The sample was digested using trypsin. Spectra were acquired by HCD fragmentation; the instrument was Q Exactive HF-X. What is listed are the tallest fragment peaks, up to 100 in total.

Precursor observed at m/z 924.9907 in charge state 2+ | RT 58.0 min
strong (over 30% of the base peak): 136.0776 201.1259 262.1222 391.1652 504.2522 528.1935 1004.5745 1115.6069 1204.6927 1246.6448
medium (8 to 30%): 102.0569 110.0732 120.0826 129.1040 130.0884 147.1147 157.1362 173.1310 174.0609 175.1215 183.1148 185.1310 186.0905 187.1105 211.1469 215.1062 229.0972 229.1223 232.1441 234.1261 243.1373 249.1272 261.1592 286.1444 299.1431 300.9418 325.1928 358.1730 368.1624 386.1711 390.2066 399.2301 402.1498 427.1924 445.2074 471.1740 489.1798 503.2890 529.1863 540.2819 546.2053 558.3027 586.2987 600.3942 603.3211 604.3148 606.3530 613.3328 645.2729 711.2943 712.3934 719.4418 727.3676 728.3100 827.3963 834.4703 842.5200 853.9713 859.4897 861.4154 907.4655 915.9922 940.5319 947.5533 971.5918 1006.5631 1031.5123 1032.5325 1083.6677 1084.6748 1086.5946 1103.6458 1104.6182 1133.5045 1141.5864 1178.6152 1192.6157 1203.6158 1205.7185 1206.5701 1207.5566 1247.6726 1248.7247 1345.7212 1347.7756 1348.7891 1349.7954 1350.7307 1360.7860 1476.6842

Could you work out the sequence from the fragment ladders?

With a charge of 2+, the precursor at m/z 924.9907 amounts to 1847.967 Da as a neutral molecule.

Take water plus a proton (19.018) as the start and read the y series from the C-terminus:
y1 147.1147: +128.0969 = K
y(n) 606.3530: +459.2383 = unidentified residues
y(n) 719.4418: +113.0888 = L/I
y(n) 834.4703: +115.0285 = D
y(n) 947.5533: +113.0830 = L/I
y(n) 1004.5745: +57.0212 = G
y(n) 1103.6458: +99.0713 = V
y(n) 1204.6927: +101.0469 = T
y(n) 1360.7860: +156.0933 = a gap that may be R, or G + V (this step gives no order)
Subtracting the last y ion from MH+: 488.19 = unidentified residues

Reading the b ions from the N-terminus, with a proton (1.007) as the start:
b1 174.0609: +173.0536 = M with the terminal +42.01
b3 402.1498: +228.0889 = a gap that may be M + P, or N + N (this step gives no order)
b4 489.1798: +87.0300 = S
b5 546.2053: +57.0255 = G
b6 645.2729: +99.0676 = V

Partial sequence: [Acetyl]-M(228.0889 Da)SGVTVGLDL(459.2383 Da)K. I and L are not distinguished.

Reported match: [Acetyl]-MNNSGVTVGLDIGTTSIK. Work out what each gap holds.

228.0889: NN, 228.086 by calculation
459.2383: GTTSI, 459.233 by calculation
The whole peptide comes to 1847.930 Da, against 1847.967 measured.

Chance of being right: 90%
Annotated peaks:
  147.1147 y(1)
  606.3530 y(6)
  719.4418 y(7)
  834.4703 y(8)
  947.5533 y(9)
  1004.5745 y(10)
  1103.6458 y(11)
  1204.6927 y(12)
  1360.7860 y(14)
  174.0609 b(1)
  402.1498 b(3)
  489.1798 b(4)
  546.2053 b(5)
  645.2729 b(6)
  129.1040 y(1)-18
  130.0884 y(1)-17
  471.1740 b(4)-18
  528.1935 b(5)-18
  728.3100 b(7)-18
  286.1444 int(GLD)
  399.2301 int(GLDI)